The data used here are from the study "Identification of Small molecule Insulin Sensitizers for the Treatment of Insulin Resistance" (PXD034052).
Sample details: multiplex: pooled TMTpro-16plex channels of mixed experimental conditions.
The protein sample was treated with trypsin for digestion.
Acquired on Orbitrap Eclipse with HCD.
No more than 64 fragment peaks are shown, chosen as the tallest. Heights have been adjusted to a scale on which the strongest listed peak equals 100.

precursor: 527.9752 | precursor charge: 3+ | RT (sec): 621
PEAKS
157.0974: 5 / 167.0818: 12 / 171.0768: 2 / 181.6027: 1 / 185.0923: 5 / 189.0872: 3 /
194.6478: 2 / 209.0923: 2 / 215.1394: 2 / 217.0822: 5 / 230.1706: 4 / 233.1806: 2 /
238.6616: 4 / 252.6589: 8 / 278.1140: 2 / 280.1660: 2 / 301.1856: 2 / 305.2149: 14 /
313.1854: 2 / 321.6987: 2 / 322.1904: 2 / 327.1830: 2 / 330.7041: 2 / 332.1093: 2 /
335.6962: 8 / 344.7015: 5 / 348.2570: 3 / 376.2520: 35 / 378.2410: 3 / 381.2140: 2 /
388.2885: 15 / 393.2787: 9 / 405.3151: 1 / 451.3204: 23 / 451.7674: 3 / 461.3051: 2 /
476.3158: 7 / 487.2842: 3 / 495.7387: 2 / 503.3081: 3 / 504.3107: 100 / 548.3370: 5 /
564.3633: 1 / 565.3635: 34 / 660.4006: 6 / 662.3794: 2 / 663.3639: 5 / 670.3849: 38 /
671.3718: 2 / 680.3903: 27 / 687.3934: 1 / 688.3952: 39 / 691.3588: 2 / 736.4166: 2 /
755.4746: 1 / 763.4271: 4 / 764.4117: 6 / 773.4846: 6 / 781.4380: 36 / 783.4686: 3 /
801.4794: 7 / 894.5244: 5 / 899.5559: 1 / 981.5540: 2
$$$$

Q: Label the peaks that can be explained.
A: [(157.0974, "PS-CO internal"), (167.0818, "PS-H2O internal"), (185.0923, "PS internal"), (189.0872, "TD-CO internal"), (215.1394, "IT internal"), (217.0822, "TD internal"), (305.2149, "intact tag"), (348.2570, "a1"), (376.2520, "b1"), (451.3204, "y1"), (476.3158, "a2"), (487.2842, "b2-NH3"), (504.3107, "b2"), (548.3370, "y2-NH3"), (565.3635, "y2"), (660.4006, "a4"), (662.3794, "y3-H2O"), (663.3639, "y3-NH3"), (670.3849, "b4-H2O"), (671.3718, "b4-NH3"), (680.3903, "y3"), (688.3952, "b4"), (763.4271, "y4-H2O"), (764.4117, "y4-NH3"), (773.4846, "a5"), (781.4380, "y4"), (783.4686, "b5-H2O"), (801.4794, "b5"), (894.5244, "y5"), (981.5540, "y6")]

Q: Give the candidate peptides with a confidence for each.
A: [TMTpro]-AQPSITDNK[TMTpro], probability 99%

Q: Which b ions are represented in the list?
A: b1, b2, b4 and b5.

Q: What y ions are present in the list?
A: y1, y2, y3, y4, y5 and y6.

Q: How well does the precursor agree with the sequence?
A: Computed m/z 527.9746, giving +1.2 ppm error.